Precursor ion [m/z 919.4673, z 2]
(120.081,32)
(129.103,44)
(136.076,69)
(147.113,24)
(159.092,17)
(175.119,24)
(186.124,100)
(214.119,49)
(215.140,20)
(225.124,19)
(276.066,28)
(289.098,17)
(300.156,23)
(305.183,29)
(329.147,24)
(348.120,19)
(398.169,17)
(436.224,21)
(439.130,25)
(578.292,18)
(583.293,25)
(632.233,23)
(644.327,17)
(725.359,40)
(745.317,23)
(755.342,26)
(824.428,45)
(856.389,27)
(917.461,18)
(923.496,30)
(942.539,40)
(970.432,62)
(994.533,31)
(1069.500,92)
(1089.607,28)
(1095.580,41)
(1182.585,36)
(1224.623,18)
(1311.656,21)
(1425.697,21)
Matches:
- ELGLNSETAVVFNTTSR | 99%
Calculated monoisotopic mass: 1836.9218 Da; Mass error: -0.9 ppm; Cleavages seen: 11 of 16; Precursor neutral mass: 1836.920 Da
Peak labels:
m/z 120.081: imm. F
m/z 175.119: y1
m/z 215.140: a2
m/z 225.124: b2-18
m/z 300.156: b3
m/z 578.292: y5
m/z 725.359: y6
m/z 824.428: y7
m/z 923.496: y8
m/z 994.533: y9
m/z 1095.580: y10
m/z 1224.623: y11
m/z 1311.656: y12
m/z 1425.697: y13

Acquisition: Experimental condition: organism: mouse cecal microbiota; treatment: 100% U-13C glucose labelling; medium: deoxygenated M9 medium with 0.3 g/L sodium thioglycolate; setting: anaerobic incubation. The digesting enzyme was trypsin. The peptide ions were fragmented by HCD; the mass spectrometer was Orbitrap Fusion Lumos.